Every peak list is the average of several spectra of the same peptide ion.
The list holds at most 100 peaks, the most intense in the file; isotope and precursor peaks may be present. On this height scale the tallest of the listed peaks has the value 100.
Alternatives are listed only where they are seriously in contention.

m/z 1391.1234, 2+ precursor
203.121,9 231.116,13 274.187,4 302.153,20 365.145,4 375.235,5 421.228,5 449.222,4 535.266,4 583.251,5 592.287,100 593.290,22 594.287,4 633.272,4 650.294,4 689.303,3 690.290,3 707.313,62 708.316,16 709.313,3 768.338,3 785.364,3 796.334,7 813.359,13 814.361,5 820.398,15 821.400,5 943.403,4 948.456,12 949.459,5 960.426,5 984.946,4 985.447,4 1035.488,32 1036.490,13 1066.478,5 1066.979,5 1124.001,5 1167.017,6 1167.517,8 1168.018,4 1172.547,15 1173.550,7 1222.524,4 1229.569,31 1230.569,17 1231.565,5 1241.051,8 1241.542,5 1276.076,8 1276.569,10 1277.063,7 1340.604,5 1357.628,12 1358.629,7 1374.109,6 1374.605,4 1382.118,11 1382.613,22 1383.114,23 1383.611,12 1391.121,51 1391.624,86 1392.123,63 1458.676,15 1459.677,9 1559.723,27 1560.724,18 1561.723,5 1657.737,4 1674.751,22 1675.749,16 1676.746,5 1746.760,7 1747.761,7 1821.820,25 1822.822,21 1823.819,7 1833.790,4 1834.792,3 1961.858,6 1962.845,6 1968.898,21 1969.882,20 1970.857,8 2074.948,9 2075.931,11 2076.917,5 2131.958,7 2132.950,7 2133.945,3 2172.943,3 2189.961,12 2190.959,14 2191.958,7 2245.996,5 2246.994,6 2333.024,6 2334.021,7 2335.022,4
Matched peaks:
274.187	y2+ +VR
375.235	y3+ +T
535.266	y4+ +C[+57.0215]
592.287	y5+ +G
707.313	y6+ +N[+0.9840]
820.398	y7+ +I
948.456	y8+ +Q
1035.488	y9+ +S
1172.547	y10+ +H
1229.569	y11+ +G
1357.628	y12+ +Q
1458.676	y13+ +T
1559.723	y14+ +T
1674.751	y15+ +D
1821.820	y16+ +F
1968.898	y17+ +F
984.946	y17++
2131.958	y18+ +Y
1066.478	y18++
2245.996	y19+ +N
2333.024	y20+ +S
1167.017	y20++
1276.076	y22++ +AF
231.116	b2+ +MV
302.153	b3+ +A
449.222	b4+ +F
650.294	b6+ +SN
813.359	b7+ +Y
960.426	b8+ +F
1222.524	b10+ +FD
1746.760	b15+
1833.790	b16+ +S
1961.858	b17+ +Q
2074.948	b18+ +I
2189.961	b19+ +N[+0.9840]
1124.001	b20++ +G
689.303	y6-H2O+
690.290	y6-NH3+
1340.604	y12-NH3+
1657.737	y15-NH3+
633.272	b6-NH3+
796.334	b7-NH3+
943.403	b8-NH3+
2172.943	b19-NH3+
203.121	a2+
421.228	a4+
785.364	a7+
1382.118	p-H2O++
1382.613	p-NH3++
1391.121	p++
365.145	internal SNY
593.290	y5+ isotope
594.287	y5+ 2nd isotope
708.316	y6+ isotope
709.313	y6+ 2nd isotope
814.361	b7+ isotope
821.400	y7+ isotope
949.459	y8+ isotope
985.447	y17++ isotope
1036.490	y9+ isotope
1066.979	y18++ isotope
1167.517	y20++ isotope
1168.018	y20++ 2nd isotope
1173.550	y10+ isotope
1230.569	y11+ isotope
1231.565	y11+ 2nd isotope
1276.569	y22++ isotope
1277.063	y22++ 2nd isotope
1358.629	y12+ isotope
1383.114	p-NH3++ isotope
1383.611	p-NH3++ 2nd isotope
1391.624	p++ isotope
1392.123	p++ 2nd isotope
1459.677	y13+ isotope
1560.724	y14+ isotope
1561.723	y14+ 2nd isotope
1675.749	y15+ isotope
1676.746	y15+ 2nd isotope
1747.761	b15+ isotope
1822.822	y16+ isotope
1823.819	y16+ 2nd isotope
1834.792	b16+ isotope
1962.845	b17+ isotope
1969.882	y17+ isotope
1970.857	y17+ 2nd isotope
2075.931	b18+ isotope
2076.917	b18+ 2nd isotope
2132.950	y18+ isotope
2133.945	y18+ 2nd isotope
2190.959	b19+ isotope
2191.958	b19+ 2nd isotope
2246.994	y19+ isotope
2334.021	y20+ isotope
2335.022	y20+ 2nd isotope
Peptide: MVAFSNYFFDTTQGHSQIN[+0.9840]GC[+57.0215]TVR
Certainty: almost certain
Modifications: deamidation on N19 and carbamidomethylation on C21 | Formula: C121H177N33O39S2 | Explained intensity: 97% | Protein: Tryptophanase (tnaA, P0A853) | Organism: Escherichia coli | Order not shown by the fragments: M1-V2, V23-R24

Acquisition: Biological source: Escherichia coli. The peptide ions were fragmented by HCD.